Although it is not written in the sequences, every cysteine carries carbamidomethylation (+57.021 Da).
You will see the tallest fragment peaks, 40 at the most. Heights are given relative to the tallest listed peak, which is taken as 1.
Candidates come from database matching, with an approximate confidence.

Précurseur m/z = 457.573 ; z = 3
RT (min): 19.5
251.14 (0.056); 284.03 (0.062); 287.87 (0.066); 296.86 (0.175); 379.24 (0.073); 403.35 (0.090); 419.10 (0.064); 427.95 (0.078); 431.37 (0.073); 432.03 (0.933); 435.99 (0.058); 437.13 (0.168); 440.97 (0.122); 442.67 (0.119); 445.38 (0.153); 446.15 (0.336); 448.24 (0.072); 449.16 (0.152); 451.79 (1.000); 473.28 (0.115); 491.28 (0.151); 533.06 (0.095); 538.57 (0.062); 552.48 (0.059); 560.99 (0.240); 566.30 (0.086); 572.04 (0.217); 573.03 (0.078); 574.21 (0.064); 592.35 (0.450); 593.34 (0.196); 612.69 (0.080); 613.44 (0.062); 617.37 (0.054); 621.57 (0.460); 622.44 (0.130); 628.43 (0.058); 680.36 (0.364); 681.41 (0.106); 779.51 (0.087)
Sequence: HIWENVTESKK (confidence 99%)
Modifications: none
Explained intensity: 64%
Cleavages seen: 8 of 10
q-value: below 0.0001
Precursor neutral mass: 1369.697 Da
Ions assigned:
b2	251.14
y5-H2O^2	287.87
y5^2	296.86
y7^2	403.35
b7-H2O^2	432.03
b3	437.13
b7^2	440.97
parent-H2O^3	451.79
y4-H2O	473.28
y4	491.28
y9^2	560.99
b4	566.30
y5	592.35
y5 M+1	593.34
b10^2	612.69
y10^2	617.37
b5	680.36
b5 M+1	681.41
b6	779.51

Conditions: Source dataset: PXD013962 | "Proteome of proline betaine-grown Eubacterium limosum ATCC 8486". Organism: Eubacterium limosum. Experimental condition: strain: ATCC 8486; material: cells; medium: defined medium with 50 mM proline betaine; treatment: growth substrate proline betaine. The protease here was trypsin. Data acquired on Orbitrap Fusion. Fragment m/z values are accurate only to about 0.5.